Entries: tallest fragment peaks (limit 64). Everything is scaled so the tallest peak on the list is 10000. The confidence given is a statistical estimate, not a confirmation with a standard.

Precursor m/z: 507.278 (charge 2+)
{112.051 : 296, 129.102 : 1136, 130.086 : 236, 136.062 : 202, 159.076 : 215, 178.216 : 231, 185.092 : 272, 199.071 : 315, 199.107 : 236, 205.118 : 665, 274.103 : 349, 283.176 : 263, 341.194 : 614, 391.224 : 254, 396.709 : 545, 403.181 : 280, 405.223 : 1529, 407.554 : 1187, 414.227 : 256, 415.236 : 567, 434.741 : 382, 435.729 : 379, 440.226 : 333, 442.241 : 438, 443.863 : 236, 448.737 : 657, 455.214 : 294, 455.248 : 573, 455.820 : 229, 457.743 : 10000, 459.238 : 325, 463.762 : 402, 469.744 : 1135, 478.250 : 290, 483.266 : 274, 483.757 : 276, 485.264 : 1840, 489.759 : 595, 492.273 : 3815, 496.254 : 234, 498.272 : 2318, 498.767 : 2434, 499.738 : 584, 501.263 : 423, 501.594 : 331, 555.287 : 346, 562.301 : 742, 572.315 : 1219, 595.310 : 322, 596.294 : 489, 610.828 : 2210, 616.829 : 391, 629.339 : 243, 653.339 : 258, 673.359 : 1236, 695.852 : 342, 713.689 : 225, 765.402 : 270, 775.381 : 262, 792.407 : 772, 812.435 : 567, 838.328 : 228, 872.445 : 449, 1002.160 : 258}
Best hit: SPRTPNRSV
Assignment confidence: 99%
PTMs: none | Chemical formula: C41H72N16O14 | Theoretical neutral mass: 1012.5414 Da | Explained intensity: 32% | Bonds covered: 7 of 8 | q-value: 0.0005 | Source protein: Cytoplasmic dynein 1 light intermediate chain 1 (DYNC1LI1, Q9Y6G9) | Location: 405-413 | Precursor neutral mass: 1012.541 Da
What each peak is:
{112.051 : 296 [unassigned], 129.102 : 1136 [unassigned], 130.086 : 236 [unassigned], 136.062 : 202 [unassigned], 159.076 : 215 [unassigned], 178.216 : 231 [unassigned], 185.092 : 272 [b2+], 199.071 : 315 [unassigned], 199.107 : 236 [unassigned], 205.118 : 665 [y2+], 274.103 : 349 [unassigned], 283.176 : 263 [unassigned], 341.194 : 614 [b3+], 391.224 : 254 [unassigned], 396.709 : 545 [b7-NH3++], 403.181 : 280 [unassigned], 405.223 : 1529 [b7++], 407.554 : 1187 [unassigned], 414.227 : 256 [unassigned], 415.236 : 567 [y7++], 434.741 : 382 [unassigned], 435.729 : 379 [unassigned], 440.226 : 333 [b8-NH3++], 442.241 : 438 [b4+], 443.863 : 236 [unassigned], 448.737 : 657 [b8++], 455.214 : 294 [unassigned], 455.248 : 573 [y8-NH3++], 455.820 : 229 [unassigned], 457.743 : 10000 [unassigned], 459.238 : 325 [unassigned], 463.762 : 402 [y8++], 469.744 : 1135 [unassigned], 478.250 : 290 [unassigned], 483.266 : 274 [unassigned], 483.757 : 276 [unassigned], 485.264 : 1840 [unassigned], 489.759 : 595 [unassigned], 492.273 : 3815 [unassigned], 496.254 : 234 [unassigned], 498.272 : 2318 [prec-H2O++], 498.767 : 2434 [prec-NH3++], 499.738 : 584 [unassigned], 501.263 : 423 [unassigned], 501.594 : 331 [unassigned], 555.287 : 346 [y5-NH3+], 562.301 : 742 [unassigned], 572.315 : 1219 [y5+], 595.310 : 322 [unassigned], 596.294 : 489 [unassigned], 610.828 : 2210 [unassigned], 616.829 : 391 [unassigned], 629.339 : 243 [unassigned], 653.339 : 258 [b6+], 673.359 : 1236 [y6+], 695.852 : 342 [unassigned], 713.689 : 225 [unassigned], 765.402 : 270 [unassigned], 775.381 : 262 [unassigned], 792.407 : 772 [b7-NH3+], 812.435 : 567 [y7-NH3+], 838.328 : 228 [unassigned], 872.445 : 449 [unassigned], 1002.160 : 258 [unassigned]}

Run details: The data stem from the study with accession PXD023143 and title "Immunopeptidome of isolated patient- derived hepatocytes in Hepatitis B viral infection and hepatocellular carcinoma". The biological source of the sample is Homo sapiens. HLA-I immunoprecipitation from isolated hepatocytes; peptides eluted with 0.15% TFA, 10 kDa filtered, C18/HLB desalted; nanoLC (50 cm C18, 2 h gradient) on Orbitrap Fusion Lumos, positive mode, DDA with HCD fragmentation. Experimental condition: extract: HLA-I bound peptides (immunoprecipitation). No protease digestion was performed before the peptides were measured. The measurements used Orbitrap Fusion Lumos as the mass spectrometer and HCD for fragmentation.